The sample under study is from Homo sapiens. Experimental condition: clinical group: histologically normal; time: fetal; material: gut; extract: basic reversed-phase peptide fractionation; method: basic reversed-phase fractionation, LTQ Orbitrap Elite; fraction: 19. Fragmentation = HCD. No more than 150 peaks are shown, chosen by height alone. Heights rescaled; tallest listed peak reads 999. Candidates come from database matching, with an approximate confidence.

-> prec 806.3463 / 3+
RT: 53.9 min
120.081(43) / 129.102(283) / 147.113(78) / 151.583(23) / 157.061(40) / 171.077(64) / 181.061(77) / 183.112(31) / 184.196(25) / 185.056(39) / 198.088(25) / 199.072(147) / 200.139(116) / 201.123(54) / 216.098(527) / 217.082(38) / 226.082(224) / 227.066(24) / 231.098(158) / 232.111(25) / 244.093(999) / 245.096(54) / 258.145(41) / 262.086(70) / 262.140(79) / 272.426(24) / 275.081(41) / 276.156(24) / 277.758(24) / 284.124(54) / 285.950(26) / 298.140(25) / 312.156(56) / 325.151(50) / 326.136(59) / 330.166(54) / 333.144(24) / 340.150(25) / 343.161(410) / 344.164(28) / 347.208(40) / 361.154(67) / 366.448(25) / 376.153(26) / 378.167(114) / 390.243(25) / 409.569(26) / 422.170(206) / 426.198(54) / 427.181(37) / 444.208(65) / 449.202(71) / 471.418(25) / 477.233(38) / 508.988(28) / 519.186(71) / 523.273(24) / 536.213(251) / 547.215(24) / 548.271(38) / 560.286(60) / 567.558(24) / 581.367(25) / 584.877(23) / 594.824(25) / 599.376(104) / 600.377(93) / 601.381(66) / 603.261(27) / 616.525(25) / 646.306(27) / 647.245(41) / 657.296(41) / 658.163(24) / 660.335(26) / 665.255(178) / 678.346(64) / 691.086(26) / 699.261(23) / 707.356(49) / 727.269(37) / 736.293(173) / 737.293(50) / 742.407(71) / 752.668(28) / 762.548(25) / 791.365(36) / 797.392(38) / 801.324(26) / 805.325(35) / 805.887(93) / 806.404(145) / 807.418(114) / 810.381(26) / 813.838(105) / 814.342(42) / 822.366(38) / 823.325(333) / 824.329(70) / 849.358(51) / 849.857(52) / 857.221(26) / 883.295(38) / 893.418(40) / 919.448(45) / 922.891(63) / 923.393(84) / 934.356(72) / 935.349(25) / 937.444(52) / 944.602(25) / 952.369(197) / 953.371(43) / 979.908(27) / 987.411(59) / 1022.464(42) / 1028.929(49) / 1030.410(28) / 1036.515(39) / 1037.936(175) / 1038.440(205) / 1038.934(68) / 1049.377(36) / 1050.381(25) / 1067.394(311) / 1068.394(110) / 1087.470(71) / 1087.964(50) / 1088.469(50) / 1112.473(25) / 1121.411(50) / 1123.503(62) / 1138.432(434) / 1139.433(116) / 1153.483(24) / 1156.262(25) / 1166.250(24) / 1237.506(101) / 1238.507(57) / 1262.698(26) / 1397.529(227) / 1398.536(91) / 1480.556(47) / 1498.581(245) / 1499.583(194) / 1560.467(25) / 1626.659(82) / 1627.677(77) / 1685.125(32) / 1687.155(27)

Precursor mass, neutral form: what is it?
The neutral mass is 2416.017 Da, from (m/z − 1.00728) × 3.

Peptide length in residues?
21 residues.

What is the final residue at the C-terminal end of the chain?
Lysine, K.

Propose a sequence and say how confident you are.
NEVTEFAKTC[Carbamidomethyl]VADESAENC[Carbamidomethyl]DK (99%)

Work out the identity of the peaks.
b2 = 244.093, a2 = 216.098, y10 = 1138.432, b3 = 343.161, y7 = 823.325, y9 = 1067.394, y1-H2O = 129.102, y4 = 536.213, y13 = 1498.581, y12 = 1397.529, b2-H2O = 226.082, y3 = 422.170, y18++ iso1 = 1038.440, y8 = 952.369, y13 iso1 = 1499.583, y5 = 665.255, y18++ = 1037.936, y6 = 736.293, internal TE = 231.098, internal ES-H2O = 199.072, internal AK = 200.139, y10 iso1 = 1139.433, internal TEF = 378.167, y9 iso1 = 1068.394, y14++ = 813.838, y11 = 1237.506, y12 iso1 = 1398.536, y16++ iso1 = 923.393, y14 = 1626.659, y2 = 262.140, y1 = 147.113, y14 iso1 = 1627.677, y8-H2O = 934.356, y4-NH3 = 519.186, internal TEFA = 449.202, y19++ = 1087.470, internal TC[Carbamidomethyl] = 262.086, y7 iso1 = 824.329, y18++ iso2 = 1038.934, internal TC[Carbamidomethyl]V = 361.154, b4 = 444.208, y16++ = 922.891, y17++ = 987.411, b3-NH3 = 326.136, y11 iso1 = 1238.507, internal EVT-H2O = 312.156, internal VT = 201.123, internal EVT = 330.166, b4-H2O = 426.198, b2 iso1 = 245.096, y15++ iso1 = 849.857, y15++ = 849.358, y6 iso1 = 737.293, b3-H2O = 325.151, y19++ iso1 = 1087.964, y10-NH3 = 1121.411, y19++ iso2 = 1088.469, y18-H2O++ = 1028.929, y13-H2O = 1480.556, b8 = 919.448, imm. F = 120.081, y8 iso1 = 953.371, y14++ iso1 = 814.342, internal NC[Carbamidomethyl] = 275.081, y5-H2O = 647.245, internal FAK = 347.208, internal ES = 217.082, internal VTEF = 477.233, b4-NH3 = 427.181, y9-H2O = 1049.377, internal VT-H2O = 183.112, b3 iso1 = 344.164, y9-H2O iso1 = 1050.381, b2-NH3 = 227.066